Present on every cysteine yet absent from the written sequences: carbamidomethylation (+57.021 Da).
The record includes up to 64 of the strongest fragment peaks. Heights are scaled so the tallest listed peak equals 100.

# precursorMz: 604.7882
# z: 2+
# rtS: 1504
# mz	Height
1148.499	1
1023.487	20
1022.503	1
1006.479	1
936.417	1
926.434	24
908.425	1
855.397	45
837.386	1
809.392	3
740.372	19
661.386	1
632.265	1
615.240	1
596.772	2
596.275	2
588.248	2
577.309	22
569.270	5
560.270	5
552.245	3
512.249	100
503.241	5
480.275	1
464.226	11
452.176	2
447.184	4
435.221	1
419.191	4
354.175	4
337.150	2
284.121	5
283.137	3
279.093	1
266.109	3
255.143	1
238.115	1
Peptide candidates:
1. ANPAN(deam)YLGTMR: 99%
Elemental formula: C51H81N15O17S | Theoretical neutral mass: 1207.5656 Da | Error: -3.1 ppm | Intensity explained: 93% | Backbone bonds with an ion: 7 of 10 | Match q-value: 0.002 | Species: Mycobacterium phage
Peaks accounted for:
- 512.249: y(9)++
- 855.397: y(7)+
- 926.434: y(8)+
- 577.309: y(5)+
- 1023.487: y(9)+
- 740.372: y(6)+
- 464.226: y(4)+
- 560.270: int(PAN(deam)YL)
- 503.241: y(9)-H2O++
- 284.121: int(PAN(deam))
- 569.270: y(10)++
- 447.184: int(PAN(deam)Y)
- 354.175: b(4)+
- 283.137: b(3)+
- 266.109: b(3)-NH3+
- 596.772: p-NH3++ M+1
- 596.275: p-NH3++
- 452.176: b(5)-NH3+
- 337.150: b(4)-NH3+
- 837.386: y(7)-H2O+
- 632.265: b(6)+
- 435.221: int(YLGT)
- 908.425: y(8)-H2O+
- 615.240: b(6)-NH3+
- 255.143: a(3)+

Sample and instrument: Source organism: Mycobacterium phage Bxb1. Highly purified mycobacteriophage Bxb1 particles were digested to identify the proteins associated with the phage particle. A single run of purified phage particles was analysed. Experimental condition: material: purified phage particles; extract: SDS lysate, S-trap tryptic digest. Digestion protease: trypsin. Mass spectrometer: timsTOF Pro 2.